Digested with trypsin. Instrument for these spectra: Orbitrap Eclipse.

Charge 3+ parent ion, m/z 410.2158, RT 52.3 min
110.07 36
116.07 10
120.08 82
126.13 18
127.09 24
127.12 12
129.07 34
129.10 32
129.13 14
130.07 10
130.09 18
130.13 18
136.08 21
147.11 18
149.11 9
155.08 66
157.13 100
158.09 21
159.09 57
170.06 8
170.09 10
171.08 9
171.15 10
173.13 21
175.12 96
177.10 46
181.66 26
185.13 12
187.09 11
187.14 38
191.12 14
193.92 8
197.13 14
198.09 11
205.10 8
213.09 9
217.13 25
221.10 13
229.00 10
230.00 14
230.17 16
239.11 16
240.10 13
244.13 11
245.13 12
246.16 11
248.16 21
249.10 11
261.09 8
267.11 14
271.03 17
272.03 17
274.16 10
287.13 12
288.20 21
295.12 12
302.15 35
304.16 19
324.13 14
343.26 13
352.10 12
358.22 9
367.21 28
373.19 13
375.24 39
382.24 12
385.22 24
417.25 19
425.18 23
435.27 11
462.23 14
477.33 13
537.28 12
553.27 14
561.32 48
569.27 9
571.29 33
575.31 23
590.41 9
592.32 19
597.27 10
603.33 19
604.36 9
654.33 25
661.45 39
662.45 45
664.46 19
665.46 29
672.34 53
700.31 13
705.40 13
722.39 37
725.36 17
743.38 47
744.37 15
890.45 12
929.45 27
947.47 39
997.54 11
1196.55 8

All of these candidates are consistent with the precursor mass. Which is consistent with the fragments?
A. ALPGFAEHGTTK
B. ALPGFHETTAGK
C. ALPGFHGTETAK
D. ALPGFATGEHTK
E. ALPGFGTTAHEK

Candidate D.

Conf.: near certain
Interpreted peaks: 110.07 -> imm. H, 116.07 -> y2-NH3++, 120.08 -> imm. F, 129.10 -> y1-H2O, 130.09 -> y1-NH3, 147.11 -> y1, 157.13 -> a2, 185.13 -> b2, 248.16 -> y2, 302.15 -> internal-PGF, 367.21 -> y3-H2O, 373.19 -> internal-PGFA, 385.22 -> y3, 425.18 -> internal-TGEH, 571.29 -> y5, 654.33 -> y6-H2O, 672.34 -> y6, 725.36 -> y7-H2O, 743.38 -> y7, 890.45 -> y8, 929.45 -> y9-H2O, 947.47 -> y9